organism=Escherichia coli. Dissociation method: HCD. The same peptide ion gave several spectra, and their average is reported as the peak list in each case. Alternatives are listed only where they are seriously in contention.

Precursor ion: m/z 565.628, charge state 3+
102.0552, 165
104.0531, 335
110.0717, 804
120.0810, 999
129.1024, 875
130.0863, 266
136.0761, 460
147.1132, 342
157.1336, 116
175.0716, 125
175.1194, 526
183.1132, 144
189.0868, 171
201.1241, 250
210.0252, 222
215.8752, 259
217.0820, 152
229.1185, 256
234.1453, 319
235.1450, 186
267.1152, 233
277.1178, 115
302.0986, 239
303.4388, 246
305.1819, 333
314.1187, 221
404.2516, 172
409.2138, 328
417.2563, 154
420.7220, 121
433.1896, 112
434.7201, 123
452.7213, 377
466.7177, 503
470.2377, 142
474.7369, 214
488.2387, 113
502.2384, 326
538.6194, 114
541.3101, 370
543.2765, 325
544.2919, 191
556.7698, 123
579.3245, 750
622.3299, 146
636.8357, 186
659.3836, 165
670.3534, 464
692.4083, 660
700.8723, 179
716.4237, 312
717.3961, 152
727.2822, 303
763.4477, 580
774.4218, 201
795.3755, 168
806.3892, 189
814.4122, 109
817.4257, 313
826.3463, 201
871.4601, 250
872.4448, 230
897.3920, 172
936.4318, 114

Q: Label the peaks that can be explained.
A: Imm-F (120.0810), Imm-H (110.0717), y5 (579.3245), y6 (692.4083), y7 (763.4477), y1 (175.1194), b8++ (466.7177), Imm-Y (136.0761), Imm-M (104.0531), b9++ (502.2384), a2 (267.1152), y14++ (774.4218), prec-CH4SO+++ (544.2919), y12++ (636.8357), b7 (795.3755)

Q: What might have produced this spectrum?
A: M(+15.99)FKDVTGHAIGAYIR
Reliability: very strong
Next best: n/a

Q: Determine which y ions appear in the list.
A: y1, y5, y6, y7, y12 and y14.

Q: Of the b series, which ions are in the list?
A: b7, b8 and b9.

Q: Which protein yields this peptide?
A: Right origin-binding protein (rob, P0ACI0), residues 41 to 55.

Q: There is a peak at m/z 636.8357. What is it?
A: m/z: 636.8357 | Ion: y12++ | Description: the last 12 residues (DVTGHAIGAYIR), charge 2+